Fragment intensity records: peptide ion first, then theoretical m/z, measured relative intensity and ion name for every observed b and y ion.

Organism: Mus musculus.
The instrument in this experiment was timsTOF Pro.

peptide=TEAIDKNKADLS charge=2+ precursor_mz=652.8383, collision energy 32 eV
- 302.13 (862) (b3+);
- 334.16 (494) (y3+);
- 415.22 (725) (b4+);
- 530.25 (747) (b5+);
- 533.29 (925) (y5+);
- 647.34 (526) (y6+);
- 658.34 (400) (b6+);
- 772.38 (536) (b7+);
- 775.43 (505) (y7+);
- 890.46 (999) (y8+);
- 900.48 (579) (b8+);
- 971.52 (442) (b9+);
- 1003.54 (946) (y9+);
- 1074.58 (210) (y10+);
- 1086.54 (568) (b10+)

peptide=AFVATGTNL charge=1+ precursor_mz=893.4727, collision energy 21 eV
- 318.18 (440) (b3+);
- 389.22 (614) (b4+);
- 490.27 (889) (b5+);
- 505.26 (532) (y5+);
- 547.29 (614) (b6+);
- 576.30 (907) (y6+);
- 648.34 (458) (b7+);
- 675.37 (999) (y7+);
- 762.38 (293) (b8+)

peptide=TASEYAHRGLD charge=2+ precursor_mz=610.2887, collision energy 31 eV
- 597.31 (803) (y5+);
- 668.35 (375) (y6+);
- 760.33 (178) (b7+);
- 831.41 (767) (y7+);
- 960.45 (999) (y8+);
- 1047.49 (731) (y9+)

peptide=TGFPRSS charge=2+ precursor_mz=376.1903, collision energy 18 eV
- 306.14 (288) (b3+);
- 446.24 (999) (y4+);
- 559.30 (186) (b5+);
- 593.30 (539) (y5+);
- 646.33 (160) (b6+);
- 650.33 (879) (y6+)

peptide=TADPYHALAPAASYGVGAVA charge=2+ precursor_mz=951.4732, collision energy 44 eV
- 317.18 (775) (y4+);
- 473.27 (865) (y6+);
- 636.34 (537) (y7+);
- 723.37 (999) (y8+);
- 756.33 (552) (b7+);
- 794.40 (954) (y9+);
- 869.42 (477) (b8+);
- 940.45 (939) (b9+);
- 962.49 (134) (y11+)